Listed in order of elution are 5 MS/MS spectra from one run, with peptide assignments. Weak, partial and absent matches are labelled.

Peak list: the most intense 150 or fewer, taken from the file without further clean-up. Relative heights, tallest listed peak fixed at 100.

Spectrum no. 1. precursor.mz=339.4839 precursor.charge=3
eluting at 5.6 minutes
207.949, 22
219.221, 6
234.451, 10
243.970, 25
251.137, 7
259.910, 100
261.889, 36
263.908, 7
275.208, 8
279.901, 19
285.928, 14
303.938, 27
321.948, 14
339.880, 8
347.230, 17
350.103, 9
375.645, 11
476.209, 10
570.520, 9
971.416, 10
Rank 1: unassigned

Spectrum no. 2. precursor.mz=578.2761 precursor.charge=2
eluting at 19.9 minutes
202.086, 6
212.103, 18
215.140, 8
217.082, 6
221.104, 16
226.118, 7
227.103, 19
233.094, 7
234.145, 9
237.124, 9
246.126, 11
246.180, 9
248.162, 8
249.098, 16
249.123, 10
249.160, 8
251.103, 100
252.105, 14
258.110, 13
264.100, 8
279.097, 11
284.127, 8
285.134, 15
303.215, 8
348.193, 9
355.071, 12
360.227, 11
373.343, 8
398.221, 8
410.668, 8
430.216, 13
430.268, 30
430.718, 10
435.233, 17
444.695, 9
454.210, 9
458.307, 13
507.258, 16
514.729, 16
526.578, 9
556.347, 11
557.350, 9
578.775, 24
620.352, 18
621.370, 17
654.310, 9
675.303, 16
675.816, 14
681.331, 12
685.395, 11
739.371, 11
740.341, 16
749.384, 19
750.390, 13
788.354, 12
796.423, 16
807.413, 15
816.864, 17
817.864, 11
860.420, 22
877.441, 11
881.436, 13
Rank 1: DYQELM(+15.99)NVK
Posterior probability: 0.85
Peak assignments:
| m/z | ion |
|---|---|
| 246.180 | y2 |
| 251.103 | a2 |
| 252.105 | a2 13C |
| 279.097 | b2 |
| 360.227 | y3 |
| 430.216 | y7-H2O^2+ |
| 430.718 | y7-H2O^2+ 13C |
| 507.258 | y4 |
| 556.347 | y5-CH4SO |
| 749.384 | y6 |
| 750.390 | y6 13C |
| 860.420 | y7-NH3 |
| 877.441 | y7 |

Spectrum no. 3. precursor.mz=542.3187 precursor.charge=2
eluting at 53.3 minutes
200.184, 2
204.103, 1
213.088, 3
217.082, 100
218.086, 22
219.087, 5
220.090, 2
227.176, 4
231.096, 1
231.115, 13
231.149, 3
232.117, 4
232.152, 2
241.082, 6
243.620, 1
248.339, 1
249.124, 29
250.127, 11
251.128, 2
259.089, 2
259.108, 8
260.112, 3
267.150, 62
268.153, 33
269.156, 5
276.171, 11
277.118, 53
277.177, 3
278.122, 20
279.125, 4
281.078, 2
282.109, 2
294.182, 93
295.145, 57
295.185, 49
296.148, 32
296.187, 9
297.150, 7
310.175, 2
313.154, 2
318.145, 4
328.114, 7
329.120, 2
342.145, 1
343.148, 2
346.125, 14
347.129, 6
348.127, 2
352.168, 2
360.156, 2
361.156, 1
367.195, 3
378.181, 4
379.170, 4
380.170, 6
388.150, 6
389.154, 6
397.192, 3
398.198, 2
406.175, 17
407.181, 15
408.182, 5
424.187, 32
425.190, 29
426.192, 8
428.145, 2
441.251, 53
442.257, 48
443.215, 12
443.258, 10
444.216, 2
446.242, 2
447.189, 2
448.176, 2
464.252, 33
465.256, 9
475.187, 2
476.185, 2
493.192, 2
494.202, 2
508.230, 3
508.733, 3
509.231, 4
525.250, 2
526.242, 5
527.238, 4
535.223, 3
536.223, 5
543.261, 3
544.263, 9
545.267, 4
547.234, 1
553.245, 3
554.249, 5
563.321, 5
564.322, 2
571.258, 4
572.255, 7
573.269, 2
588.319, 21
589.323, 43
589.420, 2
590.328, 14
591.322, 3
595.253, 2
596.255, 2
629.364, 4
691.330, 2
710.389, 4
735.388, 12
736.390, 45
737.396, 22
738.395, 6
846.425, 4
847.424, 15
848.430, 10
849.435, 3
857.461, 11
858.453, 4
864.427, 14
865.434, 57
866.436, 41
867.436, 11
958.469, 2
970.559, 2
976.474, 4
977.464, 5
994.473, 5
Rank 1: LIFFVPGYK
Posterior probability: 0.85
Peak assignments:
| m/z | ion |
|---|---|
| 227.176 | b2 |
| 310.175 | y2 |
| 367.195 | y3 |
| 446.242 | y4-H2O |
| 464.252 | y4 |
| 465.256 | y4 13C |
| 563.321 | y5 |
| 564.322 | y5 13C |
| 710.389 | y6 |
| 857.461 | y7 |
Probably mixed in: SEEFFFFK (2+), giving b2 217.082, y2 294.182, b3 346.125, y3 441.251, b4 493.192, y4 588.319, y5 735.388, y6 864.427

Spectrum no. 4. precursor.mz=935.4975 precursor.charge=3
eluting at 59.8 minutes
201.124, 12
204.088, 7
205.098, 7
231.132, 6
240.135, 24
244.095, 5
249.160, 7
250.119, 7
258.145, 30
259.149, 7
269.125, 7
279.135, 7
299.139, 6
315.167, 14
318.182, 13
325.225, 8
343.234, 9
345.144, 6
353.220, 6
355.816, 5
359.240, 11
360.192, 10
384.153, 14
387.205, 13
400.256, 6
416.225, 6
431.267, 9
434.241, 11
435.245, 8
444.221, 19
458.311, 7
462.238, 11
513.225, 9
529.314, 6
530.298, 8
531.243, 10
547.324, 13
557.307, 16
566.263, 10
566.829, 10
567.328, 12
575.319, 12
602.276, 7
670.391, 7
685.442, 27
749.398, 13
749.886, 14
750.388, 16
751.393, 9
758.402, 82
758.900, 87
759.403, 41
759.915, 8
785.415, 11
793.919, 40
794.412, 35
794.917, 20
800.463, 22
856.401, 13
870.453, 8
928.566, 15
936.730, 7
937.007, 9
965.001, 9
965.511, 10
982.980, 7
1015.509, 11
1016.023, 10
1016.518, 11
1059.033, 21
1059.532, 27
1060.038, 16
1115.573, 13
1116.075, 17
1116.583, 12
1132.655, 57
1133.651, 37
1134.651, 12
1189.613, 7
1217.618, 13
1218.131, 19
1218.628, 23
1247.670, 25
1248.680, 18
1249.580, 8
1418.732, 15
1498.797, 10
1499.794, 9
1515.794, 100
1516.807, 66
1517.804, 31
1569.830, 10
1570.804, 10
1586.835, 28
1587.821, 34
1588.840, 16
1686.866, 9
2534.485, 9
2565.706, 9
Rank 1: not identified

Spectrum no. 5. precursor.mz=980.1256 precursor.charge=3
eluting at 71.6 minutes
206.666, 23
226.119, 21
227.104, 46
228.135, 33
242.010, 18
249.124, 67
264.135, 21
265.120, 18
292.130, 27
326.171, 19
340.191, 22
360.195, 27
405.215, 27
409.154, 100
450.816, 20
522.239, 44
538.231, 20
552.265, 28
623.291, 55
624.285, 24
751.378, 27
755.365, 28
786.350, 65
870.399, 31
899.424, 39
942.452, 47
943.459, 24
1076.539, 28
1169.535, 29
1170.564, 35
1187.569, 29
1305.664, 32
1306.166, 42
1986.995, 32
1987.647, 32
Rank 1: no confident match

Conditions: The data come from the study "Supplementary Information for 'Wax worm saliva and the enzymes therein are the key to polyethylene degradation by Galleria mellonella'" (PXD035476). The sample analysed here came from Galleria mellonella. Saliva diluted in Tris-Cl/NaCl/DTT/glycerol buffer; tryptic peptides separated on Easy-nLC 1000 with PepMap C18 (15 cm), 60 min gradient; Q Exactive HF, data-dependent top-15 HCD, positive mode; Sequest/Proteome Discoverer search. The protease used was trypsin. MS used: Q Exactive HF.